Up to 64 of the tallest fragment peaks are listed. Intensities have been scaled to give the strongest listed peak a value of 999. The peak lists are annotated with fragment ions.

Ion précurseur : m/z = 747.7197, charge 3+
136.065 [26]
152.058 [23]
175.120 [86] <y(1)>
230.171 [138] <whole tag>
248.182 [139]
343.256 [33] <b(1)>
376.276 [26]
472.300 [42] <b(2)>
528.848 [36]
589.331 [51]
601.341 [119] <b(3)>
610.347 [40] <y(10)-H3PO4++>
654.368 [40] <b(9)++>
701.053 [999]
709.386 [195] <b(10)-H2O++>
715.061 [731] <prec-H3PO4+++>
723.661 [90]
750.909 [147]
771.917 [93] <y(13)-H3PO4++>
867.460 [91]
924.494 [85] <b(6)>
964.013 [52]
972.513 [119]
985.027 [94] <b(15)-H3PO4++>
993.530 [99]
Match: [TMT6plex]-LEEPPELNRQS[Phospho]PNPRR
Confidence: 0.90
PTMs: a TMT 6/10/11-plex tag on the N-terminus and phosphorylation on S11
Theoretical neutral mass: 2240.1266 Da
Intensity explained: 47%
Bond coverage: 6 of 15
Protein's organism: Homo sapiens
Precursor neutral mass: 2240.137 Da

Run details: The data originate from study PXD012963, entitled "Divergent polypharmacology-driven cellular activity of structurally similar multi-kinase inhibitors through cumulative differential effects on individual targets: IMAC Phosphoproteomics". The biological source of the sample is Homo sapiens. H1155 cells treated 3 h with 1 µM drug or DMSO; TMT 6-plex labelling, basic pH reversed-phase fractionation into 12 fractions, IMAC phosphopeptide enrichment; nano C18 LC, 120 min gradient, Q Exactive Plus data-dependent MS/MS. Conditions of this sample: strain: NCI-H1155; material: cells; health: lung cancer cell line; dose: 1 µM; time: 3 h; extract: IMAC phosphopeptide enrichment; tmt channels: DMSO vehicle, foretinib, cabozantinib (duplicates each). Proteins were subjected to digestion with trypsin.